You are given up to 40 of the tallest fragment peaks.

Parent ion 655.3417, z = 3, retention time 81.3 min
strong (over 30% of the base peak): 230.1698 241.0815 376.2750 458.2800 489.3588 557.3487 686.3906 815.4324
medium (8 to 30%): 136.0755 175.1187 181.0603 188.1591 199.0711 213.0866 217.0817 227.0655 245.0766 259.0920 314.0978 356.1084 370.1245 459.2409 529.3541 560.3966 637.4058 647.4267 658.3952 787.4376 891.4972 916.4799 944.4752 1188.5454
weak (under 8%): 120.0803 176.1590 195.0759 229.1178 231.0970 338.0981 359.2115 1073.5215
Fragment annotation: y1 = 376.2750; y2 = 489.3588; y3 = 560.3966; y4 = 647.4267; y6 = 891.4972; b1 = 458.2800; b2 = 557.3487; b3 = 686.3906; b4 = 815.4324; b5 = 944.4752; b6 = 1073.5215; b7 = 1188.5454; a2 = 529.3541; a3 = 658.3952; a4 = 787.4376; a5 = 916.4799; int(ES-H2O) = 199.0711; int(ES) = 217.0817; int(ED-H2O) = 227.0655; int(VE) = 229.1178; int(EE-CO) = 231.0970; int(EE-H2O) = 241.0815; int(ED) = 245.0766; int(EE) = 259.0920; tag ion = 230.1698
Suggested sequence: [TMT6plex]-K[Succinyl]VEEEEDESALK[TMT6plex] [probable]
Modifications: a TMT 6/10/11-plex tag on the N-terminus, succinylation on K1 and a TMT 6/10/11-plex tag on K12
Molecular formula: C78[13C]8H140N16[15N]2O33
Mass error: -0.3 ppm
Intensity explained: 84%
Cleavages seen: 11 of 11
Order not fixed by the main ion series: none

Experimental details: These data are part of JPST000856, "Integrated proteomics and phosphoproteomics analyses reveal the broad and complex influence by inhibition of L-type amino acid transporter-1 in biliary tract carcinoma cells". Origin (species): Homo sapiens. Experimental condition: strain: KKU-213; material: biliary tract cancer cells; extract: whole proteome. Enzyme used for proteolysis: trypsin. The instrument in this experiment was Q Exactive.